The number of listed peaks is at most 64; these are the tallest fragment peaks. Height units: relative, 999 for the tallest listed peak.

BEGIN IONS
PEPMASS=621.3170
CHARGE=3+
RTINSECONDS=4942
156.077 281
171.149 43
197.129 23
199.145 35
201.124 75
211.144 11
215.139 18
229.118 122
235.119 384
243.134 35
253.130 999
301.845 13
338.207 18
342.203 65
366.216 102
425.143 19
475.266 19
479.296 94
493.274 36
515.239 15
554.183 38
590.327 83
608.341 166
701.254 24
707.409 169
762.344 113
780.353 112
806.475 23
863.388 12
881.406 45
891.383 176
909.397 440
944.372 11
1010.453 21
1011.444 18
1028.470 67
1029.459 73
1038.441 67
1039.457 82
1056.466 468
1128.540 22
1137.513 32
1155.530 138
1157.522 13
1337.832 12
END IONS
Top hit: EILHDGDEFVVEILPH
Reliability: uncertain, 50%
Alternatives: ELLHDGDEFVVEILPH (uncertain, 50%)
These differ only by I and L, which have the same mass.
Precursor neutral mass: 1860.929 Da
Assignments (top candidate): 156.08 is y1, 171.15 is internal VV-CO, 199.15 is internal VV, 201.12 is internal VE-CO, 211.14 is internal LP, 215.14 is a2, 229.12 is internal VE, 235.12 is y2-H2O, 243.13 is b2, 253.13 is y2, 338.21 is b3-H2O, 342.20 is internal VEI, 366.22 is y3, 425.14 is internal HDGD, 475.27 is b4-H2O, 479.30 is y4, 493.27 is b4, 590.33 is y5-H2O, 608.34 is y5, 707.41 is y6, 762.34 is b7-H2O, 780.35 is b7, 806.48 is y7, 881.41 is a8, 891.38 is b8-H2O, 909.40 is b8, 1028.47 is a9, 1038.44 is b9-H2O, 1056.47 is b9, 1137.51 is b10-H2O, 1155.53 is b10

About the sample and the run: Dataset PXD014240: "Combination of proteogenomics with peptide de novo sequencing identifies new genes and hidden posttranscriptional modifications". Species sampled: Sordaria macrospora. The sample: strain: R19027 (wild type); genotype: wild type; genome: PRJNA391581; material: mycelium; time: 7 days; medium: BMM liquid medium; method: trypsin digestion, pH 8. Digestion of the proteins employed trypsin.